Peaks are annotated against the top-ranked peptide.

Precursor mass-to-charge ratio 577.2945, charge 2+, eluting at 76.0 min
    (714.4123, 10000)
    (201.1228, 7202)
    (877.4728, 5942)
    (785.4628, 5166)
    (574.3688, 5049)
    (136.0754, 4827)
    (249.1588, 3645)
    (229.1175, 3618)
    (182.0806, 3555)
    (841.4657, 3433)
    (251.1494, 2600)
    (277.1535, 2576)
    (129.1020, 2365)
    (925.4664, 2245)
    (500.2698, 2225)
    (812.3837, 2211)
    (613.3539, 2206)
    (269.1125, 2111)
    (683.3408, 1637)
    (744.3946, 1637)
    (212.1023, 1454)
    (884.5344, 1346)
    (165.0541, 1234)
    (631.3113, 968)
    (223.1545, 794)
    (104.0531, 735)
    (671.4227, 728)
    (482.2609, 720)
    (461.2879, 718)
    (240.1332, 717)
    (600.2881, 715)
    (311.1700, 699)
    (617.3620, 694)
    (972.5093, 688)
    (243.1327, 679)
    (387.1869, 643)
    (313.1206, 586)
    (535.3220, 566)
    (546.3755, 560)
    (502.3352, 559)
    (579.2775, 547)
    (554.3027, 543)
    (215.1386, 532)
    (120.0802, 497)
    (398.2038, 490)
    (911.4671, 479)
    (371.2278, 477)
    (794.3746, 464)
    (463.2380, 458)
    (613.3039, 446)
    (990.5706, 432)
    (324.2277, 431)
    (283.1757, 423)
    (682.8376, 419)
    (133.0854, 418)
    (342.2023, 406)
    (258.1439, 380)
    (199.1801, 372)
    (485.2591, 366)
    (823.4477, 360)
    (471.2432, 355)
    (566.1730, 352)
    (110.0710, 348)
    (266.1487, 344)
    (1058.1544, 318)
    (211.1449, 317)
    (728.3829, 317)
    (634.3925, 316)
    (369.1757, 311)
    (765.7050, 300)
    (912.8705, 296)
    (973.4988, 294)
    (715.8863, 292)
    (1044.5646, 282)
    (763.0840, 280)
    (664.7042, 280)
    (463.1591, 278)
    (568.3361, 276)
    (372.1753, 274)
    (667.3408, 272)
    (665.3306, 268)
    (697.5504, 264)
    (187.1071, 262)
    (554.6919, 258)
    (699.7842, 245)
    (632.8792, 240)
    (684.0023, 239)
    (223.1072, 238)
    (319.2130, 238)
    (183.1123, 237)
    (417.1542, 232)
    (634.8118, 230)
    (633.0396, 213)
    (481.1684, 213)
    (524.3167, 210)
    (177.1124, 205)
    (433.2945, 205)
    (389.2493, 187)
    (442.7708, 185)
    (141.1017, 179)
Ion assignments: 104.05 -> imm M; 136.08 -> imm Y; 182.08 -> y(1); 201.12 -> a(2); 229.12 -> b(2); 313.12 -> y(2); 342.20 -> b(3); 369.18 -> EEK-H2O internal; 371.23 -> EKI internal; 372.18 -> LEE internal; 387.19 -> EEK internal; 463.24 -> y(7) 2+; 471.24 -> b(4); 485.26 -> LLEE internal; 500.27 -> LEEK internal; 554.30 -> y(4); 600.29 -> b(5); 665.33 -> y(5)-H2O; 683.34 -> y(5); 728.38 -> b(6); 794.37 -> y(6)-H2O; 812.38 -> y(6); 823.45 -> b(7)-H2O; 841.47 -> b(7); 925.47 -> y(7); 972.51 -> b(8)
Best candidate: DLLEEKIMY (confidence 99%)
Mods: none
Molecular formula: C52H84N10O17S
Monoisotopic mass: 1152.5737 Da
Precursor mass error: +0.7 ppm
Explained intensity: 35%
Bond coverage: 7 of 8
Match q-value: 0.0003
Stretches of unproven order: D1-L2
Probable co-eluting peptide: YLYPDITRL/2 at m/z 577.32, with 277.15 -> b(2); 389.25 -> y(3); 502.34 -> y(4); 617.36 -> y(5); 714.41 -> y(6); 877.47 -> y(7)

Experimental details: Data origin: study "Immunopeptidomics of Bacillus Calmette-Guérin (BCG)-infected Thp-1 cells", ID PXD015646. Conditions of this sample: organism: Homo sapiens infected with Mycobacterium bovis BCG; strain: THP-1; material: macrophage-like cells (PMA-differentiated); treatment: infection with BCG-GFP; extract: HLA class I-bound peptides (W6/32 immunoprecipitation); fraction: pooled odd HPLC fractions. The workflow contained no protease digestion step. Instrument for these spectra: Orbitrap Fusion Lumos.